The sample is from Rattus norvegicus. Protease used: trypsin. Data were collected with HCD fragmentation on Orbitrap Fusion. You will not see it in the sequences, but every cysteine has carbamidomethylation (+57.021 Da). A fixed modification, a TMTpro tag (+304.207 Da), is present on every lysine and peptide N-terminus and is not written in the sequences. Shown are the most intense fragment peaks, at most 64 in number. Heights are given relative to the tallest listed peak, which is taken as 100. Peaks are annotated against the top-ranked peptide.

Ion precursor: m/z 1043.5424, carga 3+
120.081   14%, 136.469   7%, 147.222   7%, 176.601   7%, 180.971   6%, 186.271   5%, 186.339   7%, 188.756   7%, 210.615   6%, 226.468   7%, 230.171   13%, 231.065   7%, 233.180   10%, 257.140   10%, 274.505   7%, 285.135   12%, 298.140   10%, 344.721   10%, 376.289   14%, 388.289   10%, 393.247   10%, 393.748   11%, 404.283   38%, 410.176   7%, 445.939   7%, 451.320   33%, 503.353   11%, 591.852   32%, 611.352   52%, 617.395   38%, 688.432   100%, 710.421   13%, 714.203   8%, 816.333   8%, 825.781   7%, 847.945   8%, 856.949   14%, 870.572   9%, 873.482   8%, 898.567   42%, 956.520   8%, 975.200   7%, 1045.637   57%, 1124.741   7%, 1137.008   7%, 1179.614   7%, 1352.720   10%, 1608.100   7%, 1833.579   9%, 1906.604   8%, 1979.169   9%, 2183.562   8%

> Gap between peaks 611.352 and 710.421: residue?
Taking the difference yields 99.069, in agreement with valine (V), residue mass 99.068.

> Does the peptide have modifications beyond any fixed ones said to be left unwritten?
Yes, namely oxidation on M18.

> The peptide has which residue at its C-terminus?
Lysine, i.e. K.

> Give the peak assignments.
m/z 451.320: y1
m/z 611.352: y2
m/z 710.421: y3
m/z 873.482: y4
m/z 404.283: b1
m/z 503.353: b2
m/z 617.395: b3
m/z 688.432: b4
m/z 898.567: b6
m/z 1045.637: b7
m/z 591.852: b8++
m/z 856.949: b13++
m/z 956.520: y5-CH4SO
m/z 1352.720: y9-CH4SO
m/z 847.945: b13-H2O++
m/z 376.289: a1
m/z 870.572: a6
m/z 257.140: internal-FH-CO
m/z 285.135: internal-FH
m/z 298.140: internal-PEA
m/z 410.176: internal-VM[+15.9949]Y
m/z 120.081: imm(F)

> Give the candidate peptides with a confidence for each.
VVNAPIFHVNSDDPEAVM[+15.9949]YVCK 99%

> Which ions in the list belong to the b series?
b1, b2, b3, b4, b6, b7, b8 and b13.

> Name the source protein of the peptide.
2-oxoglutarate dehydrogenase complex component E1 (Ogdh, Q5XI78), residues 467 to 488.

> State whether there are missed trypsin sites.
None.

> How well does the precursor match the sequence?
The error is +2.7 ppm, given a calculated m/z of 1043.5395.